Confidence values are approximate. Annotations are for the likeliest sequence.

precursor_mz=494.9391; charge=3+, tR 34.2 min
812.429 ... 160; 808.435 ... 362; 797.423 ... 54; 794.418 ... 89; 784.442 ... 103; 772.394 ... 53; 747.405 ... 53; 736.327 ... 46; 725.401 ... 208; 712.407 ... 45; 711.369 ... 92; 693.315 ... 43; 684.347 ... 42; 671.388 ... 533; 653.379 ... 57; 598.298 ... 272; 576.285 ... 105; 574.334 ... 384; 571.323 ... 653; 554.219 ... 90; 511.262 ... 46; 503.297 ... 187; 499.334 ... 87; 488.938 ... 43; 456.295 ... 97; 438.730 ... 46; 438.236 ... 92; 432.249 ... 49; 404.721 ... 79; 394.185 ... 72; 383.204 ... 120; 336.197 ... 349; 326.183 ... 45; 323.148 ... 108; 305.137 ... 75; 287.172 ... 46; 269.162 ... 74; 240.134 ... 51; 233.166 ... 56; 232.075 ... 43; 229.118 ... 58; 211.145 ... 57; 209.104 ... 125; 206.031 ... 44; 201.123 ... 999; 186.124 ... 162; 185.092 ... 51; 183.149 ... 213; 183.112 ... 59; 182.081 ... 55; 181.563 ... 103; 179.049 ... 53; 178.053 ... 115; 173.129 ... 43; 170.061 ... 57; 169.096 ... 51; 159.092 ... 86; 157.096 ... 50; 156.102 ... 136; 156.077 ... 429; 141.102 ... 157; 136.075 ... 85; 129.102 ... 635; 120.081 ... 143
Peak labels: y5 503.297, y6 +A 574.334, y7 +P 671.388, y7²⁺ 336.197, b4 456.295, b5 +D 571.323, b7 +PG 725.401, b8 +S 812.429, y7-H2O 653.379, y9-H2O 797.423, b8-H2O 794.418, precursor-H2O³⁺ 488.938, PAA internal 240.134
Match: IRSVDPGSPAARSGL
Match probability: 99%
Elemental formula: C62H107N21O21
Precursor mass error: +0.3 ppm
Intensity explained: 31%
Bond coverage: 6 of 14
Species: Homo sapiens
Measured neutral mass: 1481.795 Da
Residues the ladder does not order: I1-V4, P6-G7, A11-L15

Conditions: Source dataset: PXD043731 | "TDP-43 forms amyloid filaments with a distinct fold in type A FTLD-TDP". The biological source of the sample is Homo sapiens. The peptides result from digestion with chymotrypsin. Instrument: Orbitrap Eclipse (fragmentation by HCD).